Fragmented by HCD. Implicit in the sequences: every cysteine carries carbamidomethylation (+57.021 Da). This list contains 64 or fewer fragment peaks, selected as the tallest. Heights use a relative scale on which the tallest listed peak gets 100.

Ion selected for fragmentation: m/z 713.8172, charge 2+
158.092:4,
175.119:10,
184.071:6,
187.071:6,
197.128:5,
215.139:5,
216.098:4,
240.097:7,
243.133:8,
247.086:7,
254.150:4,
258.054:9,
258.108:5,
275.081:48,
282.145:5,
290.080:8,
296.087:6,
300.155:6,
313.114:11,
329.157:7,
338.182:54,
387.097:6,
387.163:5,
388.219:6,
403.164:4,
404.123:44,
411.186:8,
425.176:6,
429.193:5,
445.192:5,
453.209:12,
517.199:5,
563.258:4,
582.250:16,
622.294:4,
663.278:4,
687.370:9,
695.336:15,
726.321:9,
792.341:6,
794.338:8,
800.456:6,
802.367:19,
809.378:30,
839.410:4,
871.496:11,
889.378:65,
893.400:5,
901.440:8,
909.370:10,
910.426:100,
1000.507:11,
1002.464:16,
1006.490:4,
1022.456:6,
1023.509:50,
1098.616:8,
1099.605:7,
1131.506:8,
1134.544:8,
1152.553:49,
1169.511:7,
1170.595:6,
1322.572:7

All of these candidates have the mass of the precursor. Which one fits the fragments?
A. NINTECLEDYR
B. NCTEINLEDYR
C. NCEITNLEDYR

Select C (NCEITNLEDYR). Compare the matched b and y ions: 5 for A, 8 for B and 11 for C.

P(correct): 0.99
Ion assignments:
158.092 y1-NH3
175.119 y1
197.128 int IT-H2O
215.139 int IT
216.098 int TN
243.133 int EI
247.086 a2
258.054 b2-NH3
275.081 b2
290.080 int CE
338.182 y2
387.097 b3-NH3
403.164 int CEI
404.123 b3
453.209 y3
582.250 y4
695.336 y5
809.378 y6
893.400 y7-NH3
910.426 y7
1006.490 y8-NH3
1023.509 y8
1134.544 y9-H2O
1152.553 y9